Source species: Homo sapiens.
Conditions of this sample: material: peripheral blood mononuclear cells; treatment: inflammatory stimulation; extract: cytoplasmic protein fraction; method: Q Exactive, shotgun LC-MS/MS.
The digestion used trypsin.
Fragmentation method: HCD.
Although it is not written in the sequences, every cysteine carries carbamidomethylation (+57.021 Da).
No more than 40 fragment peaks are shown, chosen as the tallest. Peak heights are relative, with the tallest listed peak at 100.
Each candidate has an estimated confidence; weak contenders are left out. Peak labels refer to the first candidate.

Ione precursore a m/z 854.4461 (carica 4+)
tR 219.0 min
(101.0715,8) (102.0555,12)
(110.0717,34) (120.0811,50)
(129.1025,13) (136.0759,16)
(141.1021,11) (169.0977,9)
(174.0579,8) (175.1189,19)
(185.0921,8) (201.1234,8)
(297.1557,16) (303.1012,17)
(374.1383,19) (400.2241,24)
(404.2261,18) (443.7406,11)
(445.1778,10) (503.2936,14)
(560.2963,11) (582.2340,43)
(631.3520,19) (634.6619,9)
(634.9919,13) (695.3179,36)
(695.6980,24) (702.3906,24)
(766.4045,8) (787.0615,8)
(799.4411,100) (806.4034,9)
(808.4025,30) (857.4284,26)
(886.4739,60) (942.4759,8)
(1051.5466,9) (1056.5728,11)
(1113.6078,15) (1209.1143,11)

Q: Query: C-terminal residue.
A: R, arginine.

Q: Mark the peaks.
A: 799.4411 -> y8, 886.4739 -> y9, 120.0811 -> imm(F), 582.2340 -> b5, 695.3179 -> b6, 110.0717 -> imm(H), 808.4025 -> b7, 702.3906 -> y7, 400.2241 -> y8^2, 631.3520 -> y6, 175.1189 -> y1, 374.1383 -> b3, 404.2261 -> y4, 303.1012 -> b2, 297.1557 -> internal PAQ, 1113.6078 -> y12, 503.2936 -> y5, 634.9919 -> b17^3 isotope, 102.0555 -> imm(E), 443.7406 -> y9^2, 1056.5728 -> y11, 141.1021 -> internal PA-28, 445.1778 -> b4, 169.0977 -> internal PA, 634.6619 -> b17^3, 1051.5466 -> b19^2, 787.0615 -> b22^3, 942.4759 -> b17-18^2, 201.1234 -> internal VT, 101.0715 -> imm(Q), 185.0921 -> internal SP, 174.0579 -> b1

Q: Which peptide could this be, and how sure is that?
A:
#1 (ac)-MEAAHLLPAADVLRHFSVTAEGGLSPAQVTGAR, very high